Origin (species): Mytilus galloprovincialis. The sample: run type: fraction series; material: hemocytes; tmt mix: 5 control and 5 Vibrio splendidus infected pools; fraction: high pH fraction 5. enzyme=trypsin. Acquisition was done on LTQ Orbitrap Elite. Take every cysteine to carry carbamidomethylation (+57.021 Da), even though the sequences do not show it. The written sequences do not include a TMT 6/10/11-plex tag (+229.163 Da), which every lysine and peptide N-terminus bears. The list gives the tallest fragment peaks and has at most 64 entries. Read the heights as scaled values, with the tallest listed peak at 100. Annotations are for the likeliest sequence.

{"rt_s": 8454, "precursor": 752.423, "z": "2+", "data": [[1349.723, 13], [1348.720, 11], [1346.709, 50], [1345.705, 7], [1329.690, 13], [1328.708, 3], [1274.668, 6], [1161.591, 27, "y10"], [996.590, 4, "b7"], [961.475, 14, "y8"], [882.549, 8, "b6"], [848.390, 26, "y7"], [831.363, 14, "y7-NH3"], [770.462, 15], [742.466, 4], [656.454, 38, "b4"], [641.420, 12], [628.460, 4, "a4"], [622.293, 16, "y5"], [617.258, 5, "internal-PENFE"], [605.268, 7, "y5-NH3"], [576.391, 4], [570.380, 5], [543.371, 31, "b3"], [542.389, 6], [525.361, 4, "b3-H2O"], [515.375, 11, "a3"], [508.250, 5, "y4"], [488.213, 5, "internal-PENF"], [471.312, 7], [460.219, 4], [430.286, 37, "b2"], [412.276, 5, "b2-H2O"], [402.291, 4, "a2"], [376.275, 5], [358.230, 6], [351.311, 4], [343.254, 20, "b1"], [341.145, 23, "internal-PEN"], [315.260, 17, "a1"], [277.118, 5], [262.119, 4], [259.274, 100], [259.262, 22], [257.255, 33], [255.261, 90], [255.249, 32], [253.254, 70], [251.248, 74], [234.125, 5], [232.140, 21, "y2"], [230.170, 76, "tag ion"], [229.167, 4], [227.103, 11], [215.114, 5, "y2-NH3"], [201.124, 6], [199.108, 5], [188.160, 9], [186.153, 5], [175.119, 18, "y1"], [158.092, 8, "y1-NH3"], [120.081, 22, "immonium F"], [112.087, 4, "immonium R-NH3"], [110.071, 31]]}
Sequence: LSILPENFEGR
Certainty: 99%
PTMs: only the fixed ones
Share of listed intensity explained: 41%
Bonds covered: 8 of 10
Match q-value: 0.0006